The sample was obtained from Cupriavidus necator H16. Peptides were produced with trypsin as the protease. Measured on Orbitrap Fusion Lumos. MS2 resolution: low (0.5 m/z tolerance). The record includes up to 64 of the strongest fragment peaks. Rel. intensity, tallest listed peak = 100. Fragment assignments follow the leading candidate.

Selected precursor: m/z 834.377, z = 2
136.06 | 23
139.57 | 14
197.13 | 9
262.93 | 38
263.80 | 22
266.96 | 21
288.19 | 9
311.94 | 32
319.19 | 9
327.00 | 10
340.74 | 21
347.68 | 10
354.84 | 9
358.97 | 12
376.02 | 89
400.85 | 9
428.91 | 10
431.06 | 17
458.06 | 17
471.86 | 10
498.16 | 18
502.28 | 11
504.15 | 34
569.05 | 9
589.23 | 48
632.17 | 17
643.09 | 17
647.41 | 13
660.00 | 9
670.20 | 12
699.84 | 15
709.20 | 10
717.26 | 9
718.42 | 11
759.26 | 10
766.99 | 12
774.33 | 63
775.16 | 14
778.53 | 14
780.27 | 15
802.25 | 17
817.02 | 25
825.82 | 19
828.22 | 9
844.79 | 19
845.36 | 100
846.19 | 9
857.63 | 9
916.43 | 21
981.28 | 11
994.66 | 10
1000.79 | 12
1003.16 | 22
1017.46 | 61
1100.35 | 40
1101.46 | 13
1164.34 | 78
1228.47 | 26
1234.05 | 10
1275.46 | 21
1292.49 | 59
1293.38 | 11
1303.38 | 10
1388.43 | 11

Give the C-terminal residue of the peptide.
Arginine [R].

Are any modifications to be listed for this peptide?
Yes. Present: oxidation on M1 and oxidation on M5.

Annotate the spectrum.
431.06 = y4; 502.28 = y5; 589.23 = y6; 717.26 = y7; 774.33 = y8; 845.36 = y9; 916.43 = y10; 1017.46 = y11; 1164.34 = y12; 1292.49 = y13; 262.93 = b2; 376.02 = b3; 504.15 = b4; 1275.46 = y13-NH3; 775.16 = y8 M+1; 846.19 = y9 M+1; 1293.38 = y13 M+1

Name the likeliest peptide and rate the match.
M[+15.9949]DLQM[+15.9949]TAAGQSAGQAR 99%

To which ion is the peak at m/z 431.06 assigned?
The peak at m/z 431.06 belongs to y4, i.e. the last 4 residues (GQAR), charge 1+.

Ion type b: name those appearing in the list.
b2, b3 and b4.